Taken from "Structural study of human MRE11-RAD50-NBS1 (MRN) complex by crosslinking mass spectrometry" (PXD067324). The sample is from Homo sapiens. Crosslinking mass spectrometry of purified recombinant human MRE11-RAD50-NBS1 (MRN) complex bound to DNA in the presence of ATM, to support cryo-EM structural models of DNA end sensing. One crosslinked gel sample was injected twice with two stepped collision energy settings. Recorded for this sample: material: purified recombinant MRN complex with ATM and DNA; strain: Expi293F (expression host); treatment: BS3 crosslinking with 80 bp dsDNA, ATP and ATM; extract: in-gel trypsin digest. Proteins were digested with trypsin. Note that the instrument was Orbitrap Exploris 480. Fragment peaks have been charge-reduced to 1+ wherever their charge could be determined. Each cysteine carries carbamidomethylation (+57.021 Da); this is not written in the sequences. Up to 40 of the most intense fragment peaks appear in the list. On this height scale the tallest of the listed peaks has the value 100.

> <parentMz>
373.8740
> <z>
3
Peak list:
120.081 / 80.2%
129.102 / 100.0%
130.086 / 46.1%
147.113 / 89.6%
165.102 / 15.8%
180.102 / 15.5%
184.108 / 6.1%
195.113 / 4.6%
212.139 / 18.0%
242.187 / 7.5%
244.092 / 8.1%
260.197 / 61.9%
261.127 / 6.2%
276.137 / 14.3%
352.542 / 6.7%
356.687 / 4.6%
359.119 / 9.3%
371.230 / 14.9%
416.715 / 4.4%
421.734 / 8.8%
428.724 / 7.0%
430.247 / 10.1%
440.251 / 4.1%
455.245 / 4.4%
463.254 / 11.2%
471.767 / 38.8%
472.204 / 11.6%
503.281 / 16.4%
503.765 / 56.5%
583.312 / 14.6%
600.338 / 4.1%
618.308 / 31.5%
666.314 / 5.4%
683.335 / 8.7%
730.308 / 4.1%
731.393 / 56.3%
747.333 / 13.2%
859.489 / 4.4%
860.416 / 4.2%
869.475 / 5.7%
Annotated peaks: 129.10 -> y1-H2O, 147.11 -> y1, 260.20 -> y2, 503.77 -> y8++, 731.39 -> y6, 130.09 -> y1-NH3, 471.77 -> y8-CH4SO++, 618.31 -> y5, 503.28 -> y4, 371.23 -> y3-H2O, 276.14 -> int M(ox)K, 472.20 -> int LDNE, 430.25 -> y7++, 359.12 -> int DNE, 421.73 -> y7-NH3++, 244.09 -> int NE, 242.19 -> y2-H2O, 352.54 -> prec-CH4SO+++, 261.13 -> b2, 195.11 -> b3++, 859.49 -> y7, 860.42 -> b7
Likeliest peptide: IM(ox)KLDNEIK [0.99]
Modified residues: oxidation on M2
Elemental formula: C48H86N12O16S
Monoisotopic mass: 1118.6005 Da
Error: -0.3 ppm
Intensity explained: 73%
Protein's organism: Homo sapiens
Neutral mass: 1118.600 Da
Order not shown by the fragments: N6-E7